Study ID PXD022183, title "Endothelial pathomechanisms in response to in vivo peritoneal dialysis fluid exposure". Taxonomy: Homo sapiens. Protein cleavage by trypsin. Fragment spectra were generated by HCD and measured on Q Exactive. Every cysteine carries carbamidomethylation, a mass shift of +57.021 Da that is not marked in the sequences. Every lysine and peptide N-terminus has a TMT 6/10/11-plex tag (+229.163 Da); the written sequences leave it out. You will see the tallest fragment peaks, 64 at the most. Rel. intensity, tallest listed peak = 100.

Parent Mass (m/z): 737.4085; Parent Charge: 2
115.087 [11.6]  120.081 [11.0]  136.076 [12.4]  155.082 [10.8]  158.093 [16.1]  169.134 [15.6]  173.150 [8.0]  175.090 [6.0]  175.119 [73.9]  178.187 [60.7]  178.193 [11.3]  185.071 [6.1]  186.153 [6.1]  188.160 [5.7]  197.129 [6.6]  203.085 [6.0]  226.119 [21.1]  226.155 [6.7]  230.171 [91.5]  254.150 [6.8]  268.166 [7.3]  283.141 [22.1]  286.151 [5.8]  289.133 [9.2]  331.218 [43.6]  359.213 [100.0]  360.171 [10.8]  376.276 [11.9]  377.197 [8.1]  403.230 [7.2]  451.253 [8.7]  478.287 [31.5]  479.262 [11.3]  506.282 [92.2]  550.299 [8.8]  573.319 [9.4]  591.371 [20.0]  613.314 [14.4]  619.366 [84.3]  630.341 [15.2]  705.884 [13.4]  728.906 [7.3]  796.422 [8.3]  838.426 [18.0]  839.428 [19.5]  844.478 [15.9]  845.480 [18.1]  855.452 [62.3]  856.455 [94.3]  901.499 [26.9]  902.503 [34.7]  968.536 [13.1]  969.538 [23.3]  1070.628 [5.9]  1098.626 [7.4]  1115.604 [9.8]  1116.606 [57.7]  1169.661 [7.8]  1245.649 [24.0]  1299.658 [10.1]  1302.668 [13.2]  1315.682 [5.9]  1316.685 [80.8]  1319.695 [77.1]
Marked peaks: y1 +R (175.119) | y3 +AM (377.197) | y5 +PV (573.319) | y6 +G (630.341) | y8 +PQ (855.452) | y9 +L (968.536) | y10 +F (1115.604) | b1 +E (359.213) | b2 +F (506.282) | b3 +L (619.366) | b5 +PQ (844.478) | b6 +G (901.499) | y1-NH3 (158.093) | y2-NH3 (289.133) | y3-NH3 (360.171) | y6-NH3 (613.314) | y8-NH3 (838.426) | a1 (331.218) | a2 (478.287) | a3 (591.371) | GP internal (155.082) | PV-CO internal (169.134) | AM-CO internal (175.090) | PV internal (197.129) | AM internal (203.085) | PQ internal (226.119) | GPV internal (254.150) | PVA internal (268.166) | PQG internal (283.141) | PQGPV internal (479.262) | PQGPVA internal (550.299) | Imm-F (120.081) | cleaved tag (230.171)
Peptide: EFLPQGPVAMR (prob. 0.99)
Chemical formula: C64[13C]4H109N16[15N]O17S
Monoisotopic mass: 1472.8013 Da
Precursor error: +0.8 ppm
Share of listed intensity explained: 57%
Observed mass: 1472.802 Da
Order taken from the database: P4-Q5, P7-V8, A9-M10